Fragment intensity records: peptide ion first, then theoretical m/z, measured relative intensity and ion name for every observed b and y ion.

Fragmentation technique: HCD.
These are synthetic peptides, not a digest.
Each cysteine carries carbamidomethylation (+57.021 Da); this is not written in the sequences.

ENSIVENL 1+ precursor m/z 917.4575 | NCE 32
BEGIN PEAKS
244.093 / 47 [b(2)];
246.145 / 38 [y(2)];
331.125 / 100 [b(3)];
444.209 / 44 [b(4)];
543.277 / 19 [b(5)];
786.363 / 9 [b(7)]
END PEAKS

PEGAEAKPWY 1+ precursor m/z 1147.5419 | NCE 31
BEGIN PEAKS
227.103 / 32 [b(2)];
284.124 / 40 [b(3)];
355.161 / 57 [b(4)];
368.160 / 9 [y(2)];
465.213 / 34 [y(3)];
484.204 / 74 [b(5)];
555.241 / 89 [b(6)];
593.308 / 24 [y(4)];
664.345 / 8 [y(5)];
683.336 / 100 [b(7)];
780.389 / 13 [b(8)];
793.388 / 2 [y(6)];
921.446 / 4 [y(8)];
966.468 / 13 [b(9)]
END PEAKS

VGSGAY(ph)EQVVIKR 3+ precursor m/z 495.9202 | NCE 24
BEGIN PEAKS
157.097 / 11 [b(2)];
175.119 / 2 [y(1)];
244.129 / 4 [b(3)];
258.187 / 1 [y(4)²⁺];
303.214 / 3 [y(2)];
307.721 / 2 [y(5)²⁺];
371.750 / 1 [y(6)²⁺];
416.298 / 6 [y(3)];
436.272 / 1 [y(7)²⁺];
515.366 / 9 [y(4)];
557.786 / 8 [y(8)²⁺];
593.305 / 8 [y(9)²⁺];
614.435 / 4 [y(5)];
621.816 / 31 [y(10)²⁺];
656.321 / 4 [b(12)²⁺];
665.332 / 54 [y(11)²⁺];
693.842 / 100 [y(12)²⁺];
742.493 / 1 [y(6)];
871.536 / 1 [y(7)];
872.319 / 4 [b(8)];
971.387 / 2 [b(9)]
END PEAKS